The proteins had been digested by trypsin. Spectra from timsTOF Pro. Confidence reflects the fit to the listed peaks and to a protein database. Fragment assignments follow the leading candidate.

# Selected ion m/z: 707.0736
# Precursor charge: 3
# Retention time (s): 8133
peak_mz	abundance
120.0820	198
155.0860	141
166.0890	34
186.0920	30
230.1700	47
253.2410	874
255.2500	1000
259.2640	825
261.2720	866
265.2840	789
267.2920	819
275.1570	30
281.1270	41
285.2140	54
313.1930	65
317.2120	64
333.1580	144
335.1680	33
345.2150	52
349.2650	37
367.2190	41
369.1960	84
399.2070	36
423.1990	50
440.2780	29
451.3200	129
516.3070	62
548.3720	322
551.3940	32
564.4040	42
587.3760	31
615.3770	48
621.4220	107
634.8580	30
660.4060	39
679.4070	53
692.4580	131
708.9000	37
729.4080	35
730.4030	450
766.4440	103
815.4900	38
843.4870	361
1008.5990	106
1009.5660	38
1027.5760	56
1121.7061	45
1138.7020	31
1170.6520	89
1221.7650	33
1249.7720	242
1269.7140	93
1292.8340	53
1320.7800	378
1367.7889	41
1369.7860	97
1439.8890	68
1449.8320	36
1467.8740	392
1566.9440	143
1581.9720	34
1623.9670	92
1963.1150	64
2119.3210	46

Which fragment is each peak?
y(1) (451.3200), b(3) (516.3070), y(2) (548.3720), b(4) (615.3770), y(3) (679.4070), b(5) (730.4030), y(4) (766.4440), a(6) (815.4900), b(6) (843.4870), b(8)-H2O (1009.5660), b(8) (1027.5760)

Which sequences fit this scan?
#1 [TMTpro]-GPGVDLPSVNLSMPK[TMTpro] (confidence 99%)

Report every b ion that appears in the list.
b3, b4, b5, b6 and b8.